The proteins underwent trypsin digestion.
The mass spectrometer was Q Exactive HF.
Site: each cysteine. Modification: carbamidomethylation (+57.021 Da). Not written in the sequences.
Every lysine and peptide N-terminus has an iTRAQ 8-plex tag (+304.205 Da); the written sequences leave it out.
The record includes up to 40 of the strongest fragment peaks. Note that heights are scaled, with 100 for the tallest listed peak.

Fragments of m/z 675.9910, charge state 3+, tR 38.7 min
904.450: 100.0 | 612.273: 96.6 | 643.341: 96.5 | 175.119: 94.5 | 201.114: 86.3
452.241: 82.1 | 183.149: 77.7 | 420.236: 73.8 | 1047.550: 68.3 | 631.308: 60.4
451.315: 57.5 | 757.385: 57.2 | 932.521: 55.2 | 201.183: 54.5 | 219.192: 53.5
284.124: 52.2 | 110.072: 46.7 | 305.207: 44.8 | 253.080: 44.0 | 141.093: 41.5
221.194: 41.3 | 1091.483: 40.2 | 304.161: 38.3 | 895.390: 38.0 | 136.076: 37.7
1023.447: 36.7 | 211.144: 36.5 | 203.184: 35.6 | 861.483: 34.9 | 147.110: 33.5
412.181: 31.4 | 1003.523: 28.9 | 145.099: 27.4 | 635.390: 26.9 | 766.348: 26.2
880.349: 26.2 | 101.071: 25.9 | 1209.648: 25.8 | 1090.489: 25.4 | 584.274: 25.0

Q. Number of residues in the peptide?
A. 14 residues.

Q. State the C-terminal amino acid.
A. Arginine, symbol R.

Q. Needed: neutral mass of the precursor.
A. 2024.951 Da, found by subtracting 1.00728 from the m/z and multiplying the difference by 3.

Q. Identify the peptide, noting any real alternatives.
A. M[Oxidation]CPGEQVFNPIEER [very strong]

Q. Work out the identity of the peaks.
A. y1 175.12 | y2 304.16 | y5 643.34 | y6 757.39 | y7 904.45 | y8 1003.52 | b1 452.24 | b2 612.27 | b4 766.35 | b5 895.39 | b6 1023.45 | a2 584.27 | internal PGE 284.12 | internal PGEQ 412.18 | Imm-Q 101.07

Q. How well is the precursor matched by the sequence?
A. The error is -4.5 ppm relative to the theoretical m/z of 675.9940.